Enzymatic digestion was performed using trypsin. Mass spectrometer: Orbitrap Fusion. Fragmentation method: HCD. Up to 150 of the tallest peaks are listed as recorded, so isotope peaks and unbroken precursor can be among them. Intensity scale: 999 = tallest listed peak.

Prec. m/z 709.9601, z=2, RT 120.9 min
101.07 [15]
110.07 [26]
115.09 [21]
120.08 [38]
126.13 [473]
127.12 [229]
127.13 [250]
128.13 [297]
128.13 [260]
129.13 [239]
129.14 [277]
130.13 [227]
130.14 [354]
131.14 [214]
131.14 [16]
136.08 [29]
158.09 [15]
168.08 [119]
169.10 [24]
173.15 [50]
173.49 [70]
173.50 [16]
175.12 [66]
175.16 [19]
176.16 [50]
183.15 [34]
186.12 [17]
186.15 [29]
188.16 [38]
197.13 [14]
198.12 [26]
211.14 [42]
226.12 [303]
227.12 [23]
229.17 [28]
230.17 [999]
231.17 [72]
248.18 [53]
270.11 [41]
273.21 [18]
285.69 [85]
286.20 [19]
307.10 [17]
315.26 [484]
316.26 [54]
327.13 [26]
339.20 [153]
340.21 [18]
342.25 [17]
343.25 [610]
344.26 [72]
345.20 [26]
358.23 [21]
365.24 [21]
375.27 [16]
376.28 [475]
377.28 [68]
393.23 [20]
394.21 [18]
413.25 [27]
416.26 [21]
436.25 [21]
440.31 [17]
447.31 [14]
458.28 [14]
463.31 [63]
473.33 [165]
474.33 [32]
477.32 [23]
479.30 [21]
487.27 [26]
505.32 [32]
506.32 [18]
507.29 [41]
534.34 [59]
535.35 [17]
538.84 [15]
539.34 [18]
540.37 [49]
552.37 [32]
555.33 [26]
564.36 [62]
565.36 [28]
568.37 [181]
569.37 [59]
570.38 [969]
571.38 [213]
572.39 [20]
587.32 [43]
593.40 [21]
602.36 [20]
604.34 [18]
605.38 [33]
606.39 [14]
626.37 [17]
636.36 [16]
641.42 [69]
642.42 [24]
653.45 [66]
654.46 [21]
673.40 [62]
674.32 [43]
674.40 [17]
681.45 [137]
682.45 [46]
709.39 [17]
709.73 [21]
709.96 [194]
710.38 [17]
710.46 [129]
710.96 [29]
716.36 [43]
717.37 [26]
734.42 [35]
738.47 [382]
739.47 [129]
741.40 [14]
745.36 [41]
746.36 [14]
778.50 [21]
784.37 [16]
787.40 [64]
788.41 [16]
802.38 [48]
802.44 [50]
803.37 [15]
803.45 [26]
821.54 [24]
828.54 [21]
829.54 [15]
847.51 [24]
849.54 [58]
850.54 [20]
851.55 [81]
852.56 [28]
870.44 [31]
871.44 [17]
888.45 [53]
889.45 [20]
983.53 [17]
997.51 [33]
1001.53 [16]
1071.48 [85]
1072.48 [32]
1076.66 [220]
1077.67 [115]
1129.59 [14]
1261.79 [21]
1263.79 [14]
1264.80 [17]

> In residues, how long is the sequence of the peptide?
Peptide length = 9 residues.

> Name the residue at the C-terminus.
Lysine, i.e. K.

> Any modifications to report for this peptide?
Yes; a TMT 6/10/11-plex tag on the N-terminus and a TMT 6/10/11-plex tag on K9.

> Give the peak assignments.
376.28 (y1), 473.33 (y2), 570.38 (y3), 641.42 (y4), 738.47 (y5), 851.55 (y6), 1076.66 (y8), 538.84 (y8²⁺), 343.25 (b1), 440.31 (b2), 568.37 (b3), 681.45 (b4), 778.50 (b5), 849.54 (b6), 552.37 (y3-H2O), 315.26 (a1), 540.37 (a3), 653.45 (a4), 821.54 (a6), 709.96 (precursor²⁺), 169.10 (int(PA)), 183.15 (int(LP-CO)), 198.12 (int(PQ-CO)), 211.14 (int(LP)), 226.12 (int(PQ)), 339.20 (int(PQL)), 436.25 (int(PQLP)), 507.29 (int(PQLPA)), 604.34 (int(PQLPAP)), 101.07 (Q immonium), 230.17 (tag ion), 126.13 (tag reporter), 127.12 (tag reporter), 127.13 (tag reporter), 128.13 (tag reporter), 128.13 (tag reporter), 129.13 (tag reporter), 129.14 (tag reporter), 130.13 (tag reporter), 130.14 (tag reporter), 131.14 (tag reporter), 131.14 (tag reporter), 227.12 (int(PQ)+i), 231.17 (tag ion+i), 316.26 (a1+i), 340.21 (int(PQL)+i), 344.26 (b1+i), 377.28 (y1+i), 474.33 (y2+i), 539.34 (y8²⁺+i), 569.37 (b3+i), 571.38 (y3+i), 572.39 (y3+2i), 642.42 (y4+i), 654.46 (a4+i), 682.45 (b4+i), 710.46 (precursor²⁺+i), 710.96 (precursor²⁺+2i), 739.47 (y5+i), 850.54 (b6+i), 852.56 (y6+i), 1077.67 (y8+i)

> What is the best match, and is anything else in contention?
[TMT6plex]-IPQLPAPPK[TMT6plex] 99%